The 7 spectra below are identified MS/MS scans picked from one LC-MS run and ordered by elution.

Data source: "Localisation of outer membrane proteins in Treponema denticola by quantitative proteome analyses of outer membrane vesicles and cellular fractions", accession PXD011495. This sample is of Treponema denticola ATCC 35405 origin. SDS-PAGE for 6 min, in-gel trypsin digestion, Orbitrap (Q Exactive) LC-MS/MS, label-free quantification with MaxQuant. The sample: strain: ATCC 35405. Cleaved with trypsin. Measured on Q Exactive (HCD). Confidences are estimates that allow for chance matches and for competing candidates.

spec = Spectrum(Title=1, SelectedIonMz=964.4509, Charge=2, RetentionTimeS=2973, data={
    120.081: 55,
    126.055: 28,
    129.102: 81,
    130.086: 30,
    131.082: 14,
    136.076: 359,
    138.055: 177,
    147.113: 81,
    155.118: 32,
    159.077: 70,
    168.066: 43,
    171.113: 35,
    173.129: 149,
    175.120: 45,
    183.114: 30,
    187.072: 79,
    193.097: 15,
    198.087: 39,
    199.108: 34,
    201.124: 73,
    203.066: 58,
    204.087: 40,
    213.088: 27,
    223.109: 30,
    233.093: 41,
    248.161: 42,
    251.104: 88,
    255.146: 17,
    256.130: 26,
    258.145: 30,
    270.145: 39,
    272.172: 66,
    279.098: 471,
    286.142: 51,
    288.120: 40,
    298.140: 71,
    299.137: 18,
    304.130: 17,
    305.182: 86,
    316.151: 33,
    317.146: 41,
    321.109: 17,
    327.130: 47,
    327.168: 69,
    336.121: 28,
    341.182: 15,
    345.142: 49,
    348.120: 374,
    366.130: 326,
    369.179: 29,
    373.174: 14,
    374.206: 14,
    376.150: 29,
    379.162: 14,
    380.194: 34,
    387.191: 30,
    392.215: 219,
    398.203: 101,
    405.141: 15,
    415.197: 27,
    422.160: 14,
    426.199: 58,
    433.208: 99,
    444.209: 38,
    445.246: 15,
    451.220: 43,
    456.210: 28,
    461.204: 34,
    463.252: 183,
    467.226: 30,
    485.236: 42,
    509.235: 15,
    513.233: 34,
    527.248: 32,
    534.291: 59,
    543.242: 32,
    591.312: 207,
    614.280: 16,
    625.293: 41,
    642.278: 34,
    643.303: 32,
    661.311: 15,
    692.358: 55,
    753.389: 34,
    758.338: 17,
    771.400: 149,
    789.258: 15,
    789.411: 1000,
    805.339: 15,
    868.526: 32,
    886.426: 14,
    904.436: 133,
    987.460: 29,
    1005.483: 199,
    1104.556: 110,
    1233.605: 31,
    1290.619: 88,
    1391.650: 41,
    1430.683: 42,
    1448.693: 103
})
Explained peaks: y1 +K = 147.113 | y2 +T = 248.161 | y3 +G = 305.182 | y4 +S = 392.215 | y5 +A = 463.252 | y6 +A = 534.291 | y7 +G = 591.312 | y8 +T = 692.358 | y9 +P = 789.411 | y10 +D = 904.436 | y11 +T = 1005.483 | y12 +V = 1104.556 | y13 +E = 1233.605 | y14 +G = 1290.619 | y16 +GT = 1448.693 | b2 +YD = 279.098 | b3 +S = 366.130 | y1-H2O = 129.102 | y1-NH3 = 130.086 | y4-H2O = 374.206 | y5-H2O = 445.246 | y9-H2O = 771.400 | y10-H2O = 886.426 | y10-NH3++ = 444.209 | y16-H2O = 1430.683 | b3-H2O = 348.120 | b4-H2O = 461.204 | b8-H2O = 805.339 | a2 = 251.104 | int. GT-CO = 131.082 | int. GT = 159.077 | int. IG = 171.113 | int. SI-CO = 173.129 | int. SI-H2O = 183.114 | int. GE = 187.072 | int. PT = 199.108 | int. SI = 201.124 | int. DS = 203.066 | int. DP = 213.088 | int. PTG = 256.130 | int. SIG = 258.145 | int. GEV = 286.142 | int. TGE = 288.120 | int. DSI-H2O = 298.140 | int. DSI = 316.151 | int. ASGT = 317.146 | int. PTGA = 327.168 | int. GTGE = 345.142 | int. DSIG = 373.174 | int. TGEV = 387.191 | int. PTGAA = 398.203 | int. PTGAAS = 485.236 | imm(Y) = 136.076
Possible peptides:
* YDSIGTGEVTDPTGAASGTK selected as M+1, 0.99
Modifications: none

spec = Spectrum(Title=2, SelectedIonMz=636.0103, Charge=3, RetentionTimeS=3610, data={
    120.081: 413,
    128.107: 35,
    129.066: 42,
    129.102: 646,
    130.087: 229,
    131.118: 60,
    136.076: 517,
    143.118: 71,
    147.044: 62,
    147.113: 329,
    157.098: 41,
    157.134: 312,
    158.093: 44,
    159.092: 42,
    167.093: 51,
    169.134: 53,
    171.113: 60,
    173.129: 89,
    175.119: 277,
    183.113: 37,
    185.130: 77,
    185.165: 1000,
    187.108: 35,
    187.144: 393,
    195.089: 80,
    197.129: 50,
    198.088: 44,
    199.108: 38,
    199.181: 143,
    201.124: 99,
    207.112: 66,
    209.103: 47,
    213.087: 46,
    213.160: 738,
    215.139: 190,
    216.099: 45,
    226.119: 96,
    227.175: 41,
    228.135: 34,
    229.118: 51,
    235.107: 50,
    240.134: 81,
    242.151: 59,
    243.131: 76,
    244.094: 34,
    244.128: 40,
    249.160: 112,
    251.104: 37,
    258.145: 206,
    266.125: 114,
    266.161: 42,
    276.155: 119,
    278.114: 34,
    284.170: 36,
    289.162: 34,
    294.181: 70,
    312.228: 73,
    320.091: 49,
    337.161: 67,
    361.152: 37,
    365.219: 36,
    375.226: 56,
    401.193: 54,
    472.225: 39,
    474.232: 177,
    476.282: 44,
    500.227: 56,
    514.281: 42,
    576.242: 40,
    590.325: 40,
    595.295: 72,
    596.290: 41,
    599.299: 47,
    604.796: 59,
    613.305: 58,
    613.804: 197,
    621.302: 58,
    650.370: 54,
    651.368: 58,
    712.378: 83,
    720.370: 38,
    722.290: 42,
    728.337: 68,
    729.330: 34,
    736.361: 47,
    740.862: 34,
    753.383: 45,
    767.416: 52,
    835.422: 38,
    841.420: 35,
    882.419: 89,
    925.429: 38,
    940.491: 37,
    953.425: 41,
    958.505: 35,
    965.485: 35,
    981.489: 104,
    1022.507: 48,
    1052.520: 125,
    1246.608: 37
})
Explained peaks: y1 +K = 147.113 | y2 +E = 276.155 | y3 +V = 375.226 | y5 +NT = 590.325 | y6 +Y = 753.383 | y7 +E = 882.419 | y8 +V = 981.489 | y9 +A = 1052.520 | y10++ +H = 595.295 | y11 +G = 1246.608 | y13++ +YA = 740.862 | b2 +VL = 213.160 | b3 +V = 312.228 | y1-H2O = 129.102 | y1-NH3 = 130.087 | y2-H2O = 258.145 | y6-NH3 = 736.361 | a2 = 185.165 | int. AGH = 266.125 | int. AGHA = 337.161 | imm(Y) = 136.076
Possible peptides:
* VLVLYAGHAVEYNTVEK selected as M+1, 0.99
Modifications: none

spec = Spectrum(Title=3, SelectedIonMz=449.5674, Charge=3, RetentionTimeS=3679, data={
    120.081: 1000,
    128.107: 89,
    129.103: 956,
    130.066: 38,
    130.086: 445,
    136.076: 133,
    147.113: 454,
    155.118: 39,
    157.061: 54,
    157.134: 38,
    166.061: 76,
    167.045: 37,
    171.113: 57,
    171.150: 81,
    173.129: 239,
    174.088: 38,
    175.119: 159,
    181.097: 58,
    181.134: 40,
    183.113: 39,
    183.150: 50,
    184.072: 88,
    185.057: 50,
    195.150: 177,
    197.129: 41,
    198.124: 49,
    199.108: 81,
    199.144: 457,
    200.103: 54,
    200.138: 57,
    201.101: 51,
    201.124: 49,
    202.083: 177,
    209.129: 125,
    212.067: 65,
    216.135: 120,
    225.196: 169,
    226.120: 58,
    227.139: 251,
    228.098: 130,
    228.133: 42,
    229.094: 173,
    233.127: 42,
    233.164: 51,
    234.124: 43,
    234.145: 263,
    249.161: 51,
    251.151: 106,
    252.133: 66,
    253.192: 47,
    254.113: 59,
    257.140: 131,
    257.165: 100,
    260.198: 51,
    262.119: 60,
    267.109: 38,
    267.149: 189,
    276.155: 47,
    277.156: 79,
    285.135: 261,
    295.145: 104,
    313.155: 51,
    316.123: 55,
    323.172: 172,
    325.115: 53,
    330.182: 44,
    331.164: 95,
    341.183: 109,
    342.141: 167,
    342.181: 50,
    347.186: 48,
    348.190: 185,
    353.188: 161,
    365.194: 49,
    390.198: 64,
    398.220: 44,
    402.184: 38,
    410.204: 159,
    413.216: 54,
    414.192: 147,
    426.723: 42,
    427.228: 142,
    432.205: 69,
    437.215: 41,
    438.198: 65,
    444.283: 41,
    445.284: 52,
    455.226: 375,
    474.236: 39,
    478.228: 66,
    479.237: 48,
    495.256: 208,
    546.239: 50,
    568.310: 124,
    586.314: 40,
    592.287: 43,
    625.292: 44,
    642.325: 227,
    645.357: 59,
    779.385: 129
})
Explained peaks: y1 +K = 147.113 | y2 +S = 234.145 | y3 +N = 348.190 | y4 +F = 495.256 | y5 +F = 642.325 | y6 +H = 779.385 | y6++ = 390.198 | b2 +[Delta:H(2)C(2)]-IS = 227.139 | b3 +N = 341.183 | b4 +N = 455.226 | b5 +I = 568.310 | b6++ +H = 353.188 | b7++ +F = 426.723 | y1-H2O = 129.103 | y1-NH3 = 130.086 | y2-H2O = 216.135 | y3-NH3 = 331.164 | y4-NH3 = 478.228 | y5-NH3++ = 313.155 | b2-H2O = 209.129 | b3-H2O = 323.172 | b4-H2O = 437.215 | b4-NH3 = 438.198 | b10-NH3++ = 592.287 | a2 = 199.144 | a4 = 427.228 | int. SN-CO = 174.088 | int. SN-H2O = 184.072 | int. NI-CO = 200.138 | int. NN-CO = 201.101 | int. SN = 202.083 | int. NI = 228.133 | int. NN = 229.094 | int. FN-CO = 234.124 | int. IH = 251.151 | int. HF-CO = 257.140 | int. FN = 262.119 | int. FF-CO = 267.149 | int. HF = 285.135 | int. FF = 295.145 | int. SNN = 316.123 | int. NNI = 342.181 | int. NIH = 365.194 | int. IHF = 398.220 | int. HFF = 432.205 | int. NNIH = 479.237 | imm(F) = 120.081
Possible peptides:
* [Delta:H(2)C(2)]-ISNNIHFFNSK, 0.90
Modifications: an acetaldehyde adduct on the N-terminus

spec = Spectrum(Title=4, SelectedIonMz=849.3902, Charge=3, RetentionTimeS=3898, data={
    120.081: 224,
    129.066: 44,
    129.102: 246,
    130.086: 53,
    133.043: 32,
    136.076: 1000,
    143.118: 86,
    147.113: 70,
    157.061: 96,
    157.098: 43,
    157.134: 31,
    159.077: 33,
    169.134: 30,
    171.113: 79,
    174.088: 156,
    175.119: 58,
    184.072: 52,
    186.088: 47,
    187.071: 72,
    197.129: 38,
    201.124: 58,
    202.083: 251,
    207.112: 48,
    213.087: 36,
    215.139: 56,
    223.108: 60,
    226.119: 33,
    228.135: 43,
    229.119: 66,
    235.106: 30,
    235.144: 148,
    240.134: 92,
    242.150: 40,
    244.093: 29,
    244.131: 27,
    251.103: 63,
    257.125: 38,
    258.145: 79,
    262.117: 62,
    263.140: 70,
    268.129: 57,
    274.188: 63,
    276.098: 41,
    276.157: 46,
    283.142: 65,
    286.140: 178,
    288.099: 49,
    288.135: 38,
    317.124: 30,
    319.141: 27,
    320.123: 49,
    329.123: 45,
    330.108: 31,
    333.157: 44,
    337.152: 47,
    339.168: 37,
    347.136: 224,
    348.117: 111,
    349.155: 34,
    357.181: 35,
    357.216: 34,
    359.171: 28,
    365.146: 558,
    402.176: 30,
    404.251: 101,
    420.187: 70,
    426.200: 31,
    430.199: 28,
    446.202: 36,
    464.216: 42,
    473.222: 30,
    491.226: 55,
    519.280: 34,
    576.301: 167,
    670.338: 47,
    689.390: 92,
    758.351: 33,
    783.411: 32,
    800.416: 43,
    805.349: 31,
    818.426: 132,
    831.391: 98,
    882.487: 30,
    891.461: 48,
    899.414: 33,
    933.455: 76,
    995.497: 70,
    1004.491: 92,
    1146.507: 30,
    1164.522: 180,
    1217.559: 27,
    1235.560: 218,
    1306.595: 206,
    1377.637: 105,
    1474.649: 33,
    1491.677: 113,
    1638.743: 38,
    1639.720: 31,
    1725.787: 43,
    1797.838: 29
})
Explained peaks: y1 +K = 147.113 | y2 +E = 276.157 | y3 +K = 404.251 | y4 +D = 519.280 | y5 +G = 576.301 | y6 +L = 689.390 | y7 +E = 818.426 | y8 +D = 933.455 | y9 +A = 1004.491 | y10 +C[Carbamidomethyl] = 1164.522 | y11 +A = 1235.560 | y12 +A = 1306.595 | y13 +A = 1377.637 | y14 +N = 1491.677 | y15 +F = 1638.743 | y16 +S = 1725.787 | b2 +NS = 202.083 | b3 +Y = 365.146 | b4 +V = 464.216 | y1-H2O = 129.102 | y1-NH3 = 130.086 | y2-H2O = 258.145 | y7-H2O = 800.416 | y10-H2O = 1146.507 | y11-H2O = 1217.559 | y14-NH3 = 1474.649 | b2-H2O = 184.072 | b3-H2O = 347.136 | b3-NH3 = 348.117 | b4-H2O = 446.202 | a2 = 174.088 | a3 = 337.152 | int. VA-CO = 143.118 | int. GV = 157.098 | int. AS = 159.077 | int. VA = 171.113 | int. NA = 186.088 | int. EG = 187.071 | int. VE-CO = 201.124 | int. SF-CO = 207.112 | int. SY-CO = 223.108 | int. GVA = 228.135 | int. VE = 229.119 | int. SF = 235.106 | int. YV-CO = 235.144 | int. DK = 244.131 | int. SY = 251.103 | int. NAA = 257.125 | int. FN = 262.117 | int. YV = 263.140 | int. VEG-H2O = 268.129 | int. VEG = 286.140 | int. FNA = 333.157 | int. ASFN = 420.187 | imm(F) = 120.081 | imm(C(cam)) = 133.043 | imm(Y) = 136.076
Possible peptides:
* NSYVEGVASFNAAAC[Carbamidomethyl]ADELGDKEK selected as M+1, 0.99
Modifications: carbamidomethylation on C15

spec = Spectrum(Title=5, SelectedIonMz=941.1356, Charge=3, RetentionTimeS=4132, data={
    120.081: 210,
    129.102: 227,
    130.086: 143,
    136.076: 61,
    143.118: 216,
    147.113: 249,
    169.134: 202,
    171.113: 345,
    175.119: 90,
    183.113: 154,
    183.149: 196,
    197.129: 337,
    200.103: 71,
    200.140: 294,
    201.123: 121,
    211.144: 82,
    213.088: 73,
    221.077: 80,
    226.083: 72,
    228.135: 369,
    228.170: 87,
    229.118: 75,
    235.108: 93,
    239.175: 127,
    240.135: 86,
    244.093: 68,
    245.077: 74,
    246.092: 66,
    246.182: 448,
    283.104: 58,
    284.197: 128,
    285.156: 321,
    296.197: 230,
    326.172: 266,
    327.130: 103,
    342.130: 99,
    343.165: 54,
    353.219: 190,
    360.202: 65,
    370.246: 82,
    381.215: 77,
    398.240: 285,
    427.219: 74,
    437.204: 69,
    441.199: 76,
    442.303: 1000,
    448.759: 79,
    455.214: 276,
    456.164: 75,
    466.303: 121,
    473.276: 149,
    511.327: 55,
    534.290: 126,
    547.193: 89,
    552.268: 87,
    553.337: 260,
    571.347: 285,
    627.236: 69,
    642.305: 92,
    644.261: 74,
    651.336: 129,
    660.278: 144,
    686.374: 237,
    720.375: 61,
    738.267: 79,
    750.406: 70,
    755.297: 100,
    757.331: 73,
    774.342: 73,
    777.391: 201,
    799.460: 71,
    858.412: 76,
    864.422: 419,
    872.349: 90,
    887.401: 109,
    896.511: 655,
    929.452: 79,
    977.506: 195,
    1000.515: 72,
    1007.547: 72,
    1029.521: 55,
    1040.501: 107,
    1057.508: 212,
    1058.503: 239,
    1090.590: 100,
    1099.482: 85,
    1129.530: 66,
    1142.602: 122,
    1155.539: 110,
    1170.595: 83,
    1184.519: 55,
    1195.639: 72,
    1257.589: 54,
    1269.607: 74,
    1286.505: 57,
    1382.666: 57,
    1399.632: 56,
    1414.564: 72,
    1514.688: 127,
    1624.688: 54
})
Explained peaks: y1 +K = 147.113 | y2 +V = 246.182 | y4 +PV = 442.303 | y5 +E = 571.347 | y6 +D = 686.374 | y7 +I = 799.460 | y8 +P = 896.511 | y8++ = 448.759 | y11 +GNQ = 1195.639 | y20++ = 1155.539 | b2 +IG = 171.113 | b3 +I = 284.197 | b4 +N = 398.240 | b5 +I = 511.327 | b9 = 1057.508 | b10 +I = 1170.595 | b12 +PD = 1382.666 | y1-H2O = 129.102 | y1-NH3 = 130.086 | y2-H2O = 228.170 | y5-H2O = 553.337 | y9-NH3 = 1007.547 | b4-NH3 = 381.215 | a2 = 143.118 | a4 = 370.246 | a9 = 1029.521 | a10 = 1142.602 | int. GIN = 285.156 | int. PVV = 296.197 | int. IPD = 326.172 | int. PDN = 327.130 | int. DEP = 342.130 | int. DEPV = 441.199 | int. PIDE = 455.214 | int. DDC[Carbamidomethyl]R = 547.193 | int. PIDEP = 552.268 | int. PDNEGN = 627.236 | int. PIDEPV = 651.336 | b9 isotope = 1058.503
Possible peptides:
* IGINIDDC[Carbamidomethyl]RIPDNEGNQPIDEPVVK selected as M+1, 0.99
Modifications: carbamidomethylation on C8

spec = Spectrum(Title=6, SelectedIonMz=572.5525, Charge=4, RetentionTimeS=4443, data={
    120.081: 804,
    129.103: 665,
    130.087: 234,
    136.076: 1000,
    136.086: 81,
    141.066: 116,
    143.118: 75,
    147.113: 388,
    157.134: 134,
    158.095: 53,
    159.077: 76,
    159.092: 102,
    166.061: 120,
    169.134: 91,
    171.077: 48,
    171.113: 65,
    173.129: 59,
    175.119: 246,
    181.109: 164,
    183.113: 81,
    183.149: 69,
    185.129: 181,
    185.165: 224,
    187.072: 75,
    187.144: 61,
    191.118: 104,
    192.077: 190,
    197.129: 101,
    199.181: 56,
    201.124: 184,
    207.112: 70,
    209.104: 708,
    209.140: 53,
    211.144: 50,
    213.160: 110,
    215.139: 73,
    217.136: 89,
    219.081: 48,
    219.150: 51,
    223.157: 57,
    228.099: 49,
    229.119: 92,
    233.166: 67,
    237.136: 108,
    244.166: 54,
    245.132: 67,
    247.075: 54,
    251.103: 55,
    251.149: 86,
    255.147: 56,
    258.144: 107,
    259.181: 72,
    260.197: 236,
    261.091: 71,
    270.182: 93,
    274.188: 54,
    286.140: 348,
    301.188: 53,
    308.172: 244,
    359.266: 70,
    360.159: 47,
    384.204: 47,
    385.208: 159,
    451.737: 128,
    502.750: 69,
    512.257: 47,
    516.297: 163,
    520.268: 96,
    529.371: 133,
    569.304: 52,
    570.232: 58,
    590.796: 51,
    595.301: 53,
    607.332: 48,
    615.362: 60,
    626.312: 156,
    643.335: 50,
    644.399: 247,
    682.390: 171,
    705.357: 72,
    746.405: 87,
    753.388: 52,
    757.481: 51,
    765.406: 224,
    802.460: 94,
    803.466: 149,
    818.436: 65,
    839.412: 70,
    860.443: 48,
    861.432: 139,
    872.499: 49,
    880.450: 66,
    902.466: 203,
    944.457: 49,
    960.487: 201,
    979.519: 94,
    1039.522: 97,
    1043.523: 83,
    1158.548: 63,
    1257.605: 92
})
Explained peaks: y1 +K = 147.113 | y2 +I = 260.197 | y3 +V = 359.266 | y5 +GL = 529.371 | y6 +D = 644.399 | y7 +I = 757.481 | b2 +AH = 209.104 | b3 +V = 308.172 | b5 +M[Oxidation]D = 570.232 | b9++ = 512.257 | b11++ +LD = 626.312 | y1-H2O = 129.103 | y1-NH3 = 130.087 | a2 = 181.109 | int. GLV = 270.182 | int. IDG = 286.140 | int. DGLV = 385.208 | imm(Y) = 136.076
Possible peptides:
* AHVM[Oxidation]DIRPSLDYDIDGLVIK selected as M+1, 0.99
Modifications: oxidation on M4

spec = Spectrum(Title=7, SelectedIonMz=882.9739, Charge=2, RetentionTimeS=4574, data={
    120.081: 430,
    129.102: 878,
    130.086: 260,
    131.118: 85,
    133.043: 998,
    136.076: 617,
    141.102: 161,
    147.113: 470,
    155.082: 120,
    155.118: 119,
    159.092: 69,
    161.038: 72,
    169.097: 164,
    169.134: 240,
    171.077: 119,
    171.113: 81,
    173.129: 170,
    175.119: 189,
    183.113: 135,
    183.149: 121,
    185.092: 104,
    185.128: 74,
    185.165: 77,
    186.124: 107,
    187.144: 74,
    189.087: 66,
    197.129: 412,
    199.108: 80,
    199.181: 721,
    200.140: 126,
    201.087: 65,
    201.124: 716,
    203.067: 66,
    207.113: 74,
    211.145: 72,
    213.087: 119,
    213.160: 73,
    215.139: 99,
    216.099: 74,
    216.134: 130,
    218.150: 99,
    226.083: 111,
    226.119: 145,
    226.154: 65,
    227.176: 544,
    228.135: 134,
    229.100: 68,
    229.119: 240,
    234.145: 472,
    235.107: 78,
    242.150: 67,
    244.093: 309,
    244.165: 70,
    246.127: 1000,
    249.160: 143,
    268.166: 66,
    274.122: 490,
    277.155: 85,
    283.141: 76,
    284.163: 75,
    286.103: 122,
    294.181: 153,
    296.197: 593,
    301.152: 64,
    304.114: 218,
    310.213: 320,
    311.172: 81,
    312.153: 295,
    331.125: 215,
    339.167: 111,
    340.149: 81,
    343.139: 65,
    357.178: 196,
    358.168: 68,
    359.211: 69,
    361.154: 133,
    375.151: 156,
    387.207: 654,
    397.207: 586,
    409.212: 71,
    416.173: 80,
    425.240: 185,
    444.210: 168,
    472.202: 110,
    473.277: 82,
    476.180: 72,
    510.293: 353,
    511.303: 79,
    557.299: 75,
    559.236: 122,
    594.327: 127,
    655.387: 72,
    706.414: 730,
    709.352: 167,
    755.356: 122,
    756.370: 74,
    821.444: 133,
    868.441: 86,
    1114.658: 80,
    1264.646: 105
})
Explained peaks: y1 +K = 147.113 | y2 +S = 234.145 | y3 +Y = 397.207 | y4 +I = 510.293 | y6 +PV = 706.414 | y7 +D = 821.444 | y11 = 1264.646 | b2 +IL = 227.176 | b3 +C[Carbamidomethyl] = 387.207 | y1-H2O = 129.102 | y1-NH3 = 130.086 | y2-H2O = 216.134 | a2 = 199.181 | a3 = 359.211 | int. PVI = 310.213 | int. SDQ = 331.125 | int. DQI = 357.178 | int. C[Carbamidomethyl]IS = 361.154 | int. IDPV = 425.240 | int. ISDQ = 444.210 | int. DQID = 472.202 | int. PVIY = 473.277 | int. C[Carbamidomethyl]ISD = 476.180 | imm(C(cam)) = 133.043 | imm(Y) = 136.076
Possible peptides:
* ILC[Carbamidomethyl]ISDQIDPVIYSK selected as M+1, 0.90
Modifications: carbamidomethylation on C3